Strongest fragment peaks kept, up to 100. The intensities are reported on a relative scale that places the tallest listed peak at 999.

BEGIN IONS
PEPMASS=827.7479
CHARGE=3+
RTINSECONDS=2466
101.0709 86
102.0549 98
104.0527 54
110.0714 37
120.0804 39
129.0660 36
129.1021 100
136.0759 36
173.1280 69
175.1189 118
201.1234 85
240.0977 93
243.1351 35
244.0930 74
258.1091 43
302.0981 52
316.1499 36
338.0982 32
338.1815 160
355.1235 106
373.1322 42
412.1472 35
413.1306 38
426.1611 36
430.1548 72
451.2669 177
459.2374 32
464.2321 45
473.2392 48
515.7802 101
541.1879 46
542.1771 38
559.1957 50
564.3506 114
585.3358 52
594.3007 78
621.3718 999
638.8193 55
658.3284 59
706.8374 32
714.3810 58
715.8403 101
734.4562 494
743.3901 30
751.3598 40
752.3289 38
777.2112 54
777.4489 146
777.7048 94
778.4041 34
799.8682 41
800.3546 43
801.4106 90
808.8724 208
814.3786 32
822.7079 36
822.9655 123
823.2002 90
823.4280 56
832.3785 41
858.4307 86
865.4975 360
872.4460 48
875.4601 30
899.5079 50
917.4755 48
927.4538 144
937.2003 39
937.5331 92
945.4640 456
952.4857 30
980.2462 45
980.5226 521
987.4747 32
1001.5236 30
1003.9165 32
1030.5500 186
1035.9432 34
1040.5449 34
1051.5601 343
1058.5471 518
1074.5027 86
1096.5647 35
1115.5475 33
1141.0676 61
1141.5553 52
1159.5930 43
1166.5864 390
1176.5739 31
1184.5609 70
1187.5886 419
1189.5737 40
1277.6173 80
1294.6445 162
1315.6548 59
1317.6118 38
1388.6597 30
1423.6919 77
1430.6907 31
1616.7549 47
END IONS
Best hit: ISDLRESGSIEQDADMIGLLYR, 99%
Cleavages seen: 19 of 21
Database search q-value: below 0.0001
From protein: Replicative DNA helicase (Amuc_0427, B2UNF3)
Location: 406-427
Order not fixed by the main ion series: I1-S2, L4-R5
Identified fragments: Q immonium (101.0709), E immonium (102.0549), M immonium (104.0527), Y immonium (136.0759), a2 (173.1280), y1 (175.1189), b2 (201.1234), int. EQ-H2O (240.0977), int. IE (243.1351), int. QD (244.0930), int. EQ (258.1091), int. DAD (302.0981), b3 (316.1499), y2 (338.1815), int. QDAD (430.1548), y3 (451.2669), b9-H2O^2 (464.2321), b9^2 (473.2392), y4 (564.3506), b5 (585.3358), b11^2 (594.3007), y5 (621.3718), y11-H2O^2 (638.8193), b12^2 (658.3284), b13-H2O^2 (706.8374), b6 (714.3810), b13^2 (715.8403), y6 (734.4562), b14^2 (751.3598), b15-H2O^2 (799.8682), b15-NH3^2 (800.3546), b7 (801.4106), b15^2 (808.8724), b8 (858.4307), y7 (865.4975), b9-H2O (927.4538), b9 (945.4640), y8 (980.5226), a10 (1030.5500), b10-H2O (1040.5449), y9 (1051.5601), b10 (1058.5471), y20^2 (1141.0676), a11 (1159.5930), y10 (1166.5864), b11 (1187.5886), y11-NH3 (1277.6173), y11 (1294.6445), b12 (1315.6548), y12 (1423.6919)

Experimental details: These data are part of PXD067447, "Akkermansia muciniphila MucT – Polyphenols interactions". Taxonomy: Akkermansia muciniphila ATCC BAA-835. Sample conditions: strain: MucT (ATCC BAA-835); material: cells; medium: basal medium; treatment: vehicle control; time: 12 h. The digest was prepared with trypsin. Measured on Orbitrap Exploris 480 (HCD).